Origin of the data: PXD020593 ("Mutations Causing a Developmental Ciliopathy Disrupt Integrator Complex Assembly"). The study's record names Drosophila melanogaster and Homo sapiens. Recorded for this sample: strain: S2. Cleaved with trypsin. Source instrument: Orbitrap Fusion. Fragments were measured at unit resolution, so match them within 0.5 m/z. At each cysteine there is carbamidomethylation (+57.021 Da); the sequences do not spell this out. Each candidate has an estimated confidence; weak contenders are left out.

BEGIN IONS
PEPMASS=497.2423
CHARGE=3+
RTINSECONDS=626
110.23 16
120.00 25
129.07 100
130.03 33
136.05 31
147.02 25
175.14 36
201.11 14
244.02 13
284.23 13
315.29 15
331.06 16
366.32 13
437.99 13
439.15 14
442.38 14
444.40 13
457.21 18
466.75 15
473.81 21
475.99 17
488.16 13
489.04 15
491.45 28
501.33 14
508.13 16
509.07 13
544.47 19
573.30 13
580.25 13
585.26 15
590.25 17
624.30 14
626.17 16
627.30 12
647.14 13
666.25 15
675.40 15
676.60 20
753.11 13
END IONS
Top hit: ATASAAASGGAHSFAGR (prob. 50%)
Precursor neutral mass: 1488.705 Da
Explained peaks: 110.23 immonium H | 120.00 immonium F | 175.14 y1 | 244.02 b3 | 331.06 b4 | 473.81 y10++ or y16+++ | 491.45 parent-H2O+++ | 580.25 y13++